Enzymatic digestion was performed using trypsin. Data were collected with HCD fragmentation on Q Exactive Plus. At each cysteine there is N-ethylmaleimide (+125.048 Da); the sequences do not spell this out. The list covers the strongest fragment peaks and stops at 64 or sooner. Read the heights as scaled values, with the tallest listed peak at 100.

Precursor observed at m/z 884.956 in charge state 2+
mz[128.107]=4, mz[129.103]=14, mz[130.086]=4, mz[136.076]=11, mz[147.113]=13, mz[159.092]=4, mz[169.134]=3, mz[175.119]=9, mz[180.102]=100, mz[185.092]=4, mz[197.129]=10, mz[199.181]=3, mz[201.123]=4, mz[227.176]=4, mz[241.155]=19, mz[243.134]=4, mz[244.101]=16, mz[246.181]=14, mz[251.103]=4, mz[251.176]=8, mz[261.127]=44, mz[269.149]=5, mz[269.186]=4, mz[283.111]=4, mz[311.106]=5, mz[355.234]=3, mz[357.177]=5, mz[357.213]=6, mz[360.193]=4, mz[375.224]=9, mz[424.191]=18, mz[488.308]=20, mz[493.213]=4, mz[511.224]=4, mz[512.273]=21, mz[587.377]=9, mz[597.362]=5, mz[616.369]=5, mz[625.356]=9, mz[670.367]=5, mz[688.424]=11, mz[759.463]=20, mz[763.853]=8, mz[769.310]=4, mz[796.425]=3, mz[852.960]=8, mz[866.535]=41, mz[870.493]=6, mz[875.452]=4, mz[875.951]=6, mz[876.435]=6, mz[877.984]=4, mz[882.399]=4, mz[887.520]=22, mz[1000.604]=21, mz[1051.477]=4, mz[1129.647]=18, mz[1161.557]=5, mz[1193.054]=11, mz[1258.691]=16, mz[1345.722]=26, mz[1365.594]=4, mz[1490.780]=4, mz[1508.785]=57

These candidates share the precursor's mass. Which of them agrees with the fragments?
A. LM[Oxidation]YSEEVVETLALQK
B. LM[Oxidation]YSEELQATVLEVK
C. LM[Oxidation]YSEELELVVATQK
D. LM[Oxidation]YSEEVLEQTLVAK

Candidate B. Matched ions (b and y): 10 for A, 18 for B, 12 for C and 10 for D.

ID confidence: 99%
Peaks accounted for:
1508.785  y13
261.127  b2
1345.722  y12
887.520  y8
1000.604  y9
759.463  y7
488.308  y4
424.191  b3
1129.647  y10
1258.691  y11
129.103  y1-H2O
246.181  y2
147.113  y1
136.076  immonium Y
688.424  y6
197.129  b2-CH4SO
375.224  y3
587.377  y5
852.960  precursor-CH4SO++
357.213  y3-H2O
875.951  precursor-H2O++
870.493  y8-NH3
876.435  precursor-NH3++
311.106  int M[Oxidation]Y
769.310  b6
283.111  int M[Oxidation]Y-CO
360.193  b3-CH4SO
130.086  y1-NH3
493.213  b4-H2O
201.123  int TV
511.224  b4
1490.780  y13-H2O
882.399  b7
243.134  int EL
251.103  int YS